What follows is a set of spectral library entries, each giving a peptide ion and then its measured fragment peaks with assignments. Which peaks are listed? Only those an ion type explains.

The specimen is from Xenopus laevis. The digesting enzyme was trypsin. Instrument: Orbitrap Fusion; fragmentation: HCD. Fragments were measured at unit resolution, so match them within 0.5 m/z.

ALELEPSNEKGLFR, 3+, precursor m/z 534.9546
157.1, 73 [a2 or y1-H2O]
185.1, 29 [b2]
314.2, 8 [b3]
322.2, 7 [y2]
350.2, 10 [y9^3+]
475.7, 12 [y8^2+]
492.2, 14 [y4 or b9^2+]
524.3, 100 [y9^2+]
579.8, 39 [y10-H2O^2+]
620.4, 12 [y5]
645.4, 14 [y11^2+]
709.9, 13 [y12^2+]
863.4, 6 [y7]
950.3, 6 [y8]
1047.4, 28 [y9]
1176.7, 3 [y10]
ID confidence: almost certain

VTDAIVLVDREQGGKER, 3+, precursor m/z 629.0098
173.1, 24 [a2]
174.9, 16 [y1]
201.1, 14 [b2]
316.1, 14 [b3]
387.2, 16 [b4]
472.2, 9 [y4-NH3 or a5]
480.2, 24 [y8^2+]
587.4, 30 [y10^2+]
597.4, 9 [b11-H2O^2+]
599.4, 18 [b6]
643.9, 50 [y11^2+]
693.4, 78 [y12^2+]
750.0, 49 [y13^2+]
785.4, 30 [y14^2+]
843.0, 100 [y15^2+]
894.0, 44 [y16^2+]
926.3, 5 [b9]
ID confidence: almost certain

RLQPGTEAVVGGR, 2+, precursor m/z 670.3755
129.2, 57 [a1]
157.0, 16 [y1-H2O]
175.2, 29 [y1]
253.0, 15 [b2-NH3]
398.1, 29 [b3]
535.7, 26 [y11^2+]
558.1, 24 [y6]
661.5, 100 [prec-H2O^2+]
662.2, 99 [prec-NH3^2+]
845.3, 15 [y9]
942.5, 18 [y10]
1070.4, 12 [y11]
1108.5, 13 [b11]
1109.6, 10 [b11 M+1]
1165.7, 10 [b12]
1183.5, 10 [y12]
ID confidence: almost certain

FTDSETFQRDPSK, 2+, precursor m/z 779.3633
129.1, 20 [y1-H2O]
147.1, 21 [y1]
216.1, 8 [y2-H2O]
221.2, 29 [a2]
231.0, 11 [b2-H2O]
234.2, 15 [y2]
249.1, 13 [b2]
331.2, 100 [y3]
364.1, 9 [b3]
446.2, 6 [y4]
562.1, 10 [b5-H2O]
598.2, 39 [y10^2+]
602.3, 15 [y5]
655.5, 16 [y11^2+]
696.9, 18 [y12-H2O^2+]
706.3, 16 [b12^2+ or y12^2+]
1194.5, 17 [y10]
1227.4, 82 [b10]
1228.4, 50 [b10 M+1]
1309.6, 27 [y11]
1310.5, 18 [y11 M+1]
ID confidence: almost certain

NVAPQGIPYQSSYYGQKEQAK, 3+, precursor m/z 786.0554
129.0, 22 [y1-H2O]
136.0, 14 [immonium Y]
147.1, 15 [y1]
186.1, 60 [a2]
214.1, 58 [b2]
267.1, 12 [b3-H2O]
285.1, 33 [b3]
354.1, 10 [a4]
389.1, 11 [b8^2+]
476.2, 10 [y8^2+]
603.3, 8 [y5]
691.4, 22 [y18^3+]
788.3, 16 [y7]
839.0, 100 [y14^2+]
924.3, 11 [y16^2+]
951.3, 19 [y8]
952.4, 8 [y8 M+1]
1036.6, 39 [y18^2+]
1072.1, 21 [y19^2+]
1201.4, 11 [y10]
1288.5, 13 [y11]
1289.4, 12 [y11 M+1]
1676.6, 32 [y14]
1677.6, 29 [y14 M+1]
ID confidence: almost certain

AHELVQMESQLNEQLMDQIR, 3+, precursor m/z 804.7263
175.0, 53 [y1]
209.1, 32 [b2]
338.0, 59 [b3]
416.3, 36 [y3]
451.2, 39 [b4]
531.3, 40 [y4]
550.2, 40 [b5]
662.3, 78 [y5]
663.3, 40 [y5 M+1]
678.1, 45 [b6]
775.2, 100 [y6]
776.2, 65 [y6 M+1]
809.3, 52 [b7]
903.6, 67 [y7]
1032.4, 32 [y8]
1146.4, 32 [y9]
ID confidence: almost certain